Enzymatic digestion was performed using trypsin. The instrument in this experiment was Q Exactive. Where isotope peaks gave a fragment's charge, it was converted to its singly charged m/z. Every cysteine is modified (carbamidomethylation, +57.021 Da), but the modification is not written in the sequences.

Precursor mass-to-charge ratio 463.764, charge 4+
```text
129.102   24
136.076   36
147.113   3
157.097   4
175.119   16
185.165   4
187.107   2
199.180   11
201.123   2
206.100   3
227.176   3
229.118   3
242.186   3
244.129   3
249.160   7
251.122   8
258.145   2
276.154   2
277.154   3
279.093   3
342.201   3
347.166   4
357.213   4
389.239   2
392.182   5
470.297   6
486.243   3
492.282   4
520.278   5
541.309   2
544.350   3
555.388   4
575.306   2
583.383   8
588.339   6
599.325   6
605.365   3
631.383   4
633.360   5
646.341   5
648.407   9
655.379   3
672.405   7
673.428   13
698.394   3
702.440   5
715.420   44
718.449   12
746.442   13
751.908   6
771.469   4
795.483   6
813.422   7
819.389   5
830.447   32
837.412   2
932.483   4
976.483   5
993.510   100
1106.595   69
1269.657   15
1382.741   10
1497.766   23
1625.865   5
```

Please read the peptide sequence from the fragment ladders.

Converting the precursor at m/z 463.764 (4+) to neutral mass gives 1851.027 Da.

The y ions, taken from the C-terminus, build up from water plus a proton (19.018):
y1 175.119: +156.101 = R
y3 347.166: +172.047 = possibly D + G
y? 715.420: +368.254 = a gap that this step does not resolve
y? 830.447: +115.027 = D
y? 993.510: +163.063 = Y
y? 1106.595: +113.085 = L/I
y? 1269.657: +163.062 = Y
y? 1382.741: +113.084 = L/I
y? 1497.766: +115.025 = D
y? 1625.865: +128.099 = K
MH+ - last y ion: 226.17 = possibly L/I + L/I

b fragments, read from the N-terminus, starting with one proton (1.007):
b2 227.176: +226.169 = possibly L/I + L/I
b4 470.297: +243.121 = possibly D + K, or R + S
b5 583.383: +113.086 = L/I
b6 746.442: +163.059 = Y

Reading, N- to C-terminus: [226.169 Da]KDLYLYD[368.254 Da][172.047 Da]R (unresolved stretches are given as masses). L stands for leucine or isoleucine, which have the same mass.

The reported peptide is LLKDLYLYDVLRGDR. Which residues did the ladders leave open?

- LL: calculated 226.168, observed 226.169
- VLR: calculated 368.254, observed 368.254
- GD: calculated 172.048, observed 172.047
Its calculated mass is 1851.025 Da, and the precursor gives 1851.027.

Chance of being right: 0.99
Explained peaks: 136.076 is imm(Y) | 175.119 is y1 | 199.180 is a2 | 201.123 is int(DL-CO) | 227.176 is b2 | 229.118 is int(DL) | 242.186 is int(LK) | 244.129 is int(KD) | 249.160 is int(LY-CO) | 277.154 is int(LY) | 347.166 is y3 | 357.213 is int(LKD) | 392.182 is int(DLY) | 470.297 is b4 | 486.243 is y4-NH3 | 520.278 is int(KDLY) | 555.388 is a5 | 583.383 is b5 | 599.325 is y5-NH3 | 698.394 is y6-NH3 | 715.420 is y6 | 718.449 is a6 | 746.442 is b6 | 830.447 is y7 | 976.483 is y8-NH3 | 993.510 is y8 | 1106.595 is y9 | 1269.657 is y10 | 1382.741 is y11 | 1497.766 is y12 | 1625.865 is y13